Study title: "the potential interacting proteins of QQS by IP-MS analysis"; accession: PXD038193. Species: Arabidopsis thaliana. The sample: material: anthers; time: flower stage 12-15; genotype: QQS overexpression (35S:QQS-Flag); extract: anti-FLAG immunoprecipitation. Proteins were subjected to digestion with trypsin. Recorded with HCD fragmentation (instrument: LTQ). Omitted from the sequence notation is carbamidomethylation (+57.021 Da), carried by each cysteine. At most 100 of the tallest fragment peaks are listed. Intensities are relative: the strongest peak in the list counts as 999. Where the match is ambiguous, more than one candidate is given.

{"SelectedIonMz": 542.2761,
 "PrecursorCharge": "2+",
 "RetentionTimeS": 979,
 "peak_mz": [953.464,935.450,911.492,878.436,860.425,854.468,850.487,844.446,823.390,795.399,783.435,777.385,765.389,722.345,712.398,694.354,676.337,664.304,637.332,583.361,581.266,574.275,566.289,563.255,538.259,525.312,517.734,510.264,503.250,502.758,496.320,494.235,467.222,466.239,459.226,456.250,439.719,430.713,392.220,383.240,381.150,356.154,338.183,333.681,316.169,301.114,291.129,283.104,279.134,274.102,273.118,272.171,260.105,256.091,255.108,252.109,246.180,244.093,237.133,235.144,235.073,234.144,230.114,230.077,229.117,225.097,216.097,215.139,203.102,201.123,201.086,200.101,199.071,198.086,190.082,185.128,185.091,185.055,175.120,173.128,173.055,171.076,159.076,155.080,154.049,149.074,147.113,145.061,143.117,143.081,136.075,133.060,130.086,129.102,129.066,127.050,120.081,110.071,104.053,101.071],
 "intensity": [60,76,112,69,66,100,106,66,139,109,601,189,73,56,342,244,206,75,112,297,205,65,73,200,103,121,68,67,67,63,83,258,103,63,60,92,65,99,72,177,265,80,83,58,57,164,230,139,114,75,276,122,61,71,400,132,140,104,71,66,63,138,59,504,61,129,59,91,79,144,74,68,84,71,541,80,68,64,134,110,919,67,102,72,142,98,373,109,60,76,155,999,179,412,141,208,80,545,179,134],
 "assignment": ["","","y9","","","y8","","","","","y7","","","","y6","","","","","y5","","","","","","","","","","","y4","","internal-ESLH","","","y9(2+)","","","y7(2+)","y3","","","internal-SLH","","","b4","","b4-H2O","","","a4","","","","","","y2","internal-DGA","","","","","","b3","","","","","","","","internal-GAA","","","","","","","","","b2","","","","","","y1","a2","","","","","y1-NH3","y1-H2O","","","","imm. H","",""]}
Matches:
#1 GDGAAESLHVK 99%
PTMs: none
Molecular formula: C45H74N14O17
Precursor mass error: +1.9 ppm
Intensity explained: 38%
Bond coverage: 9 of 10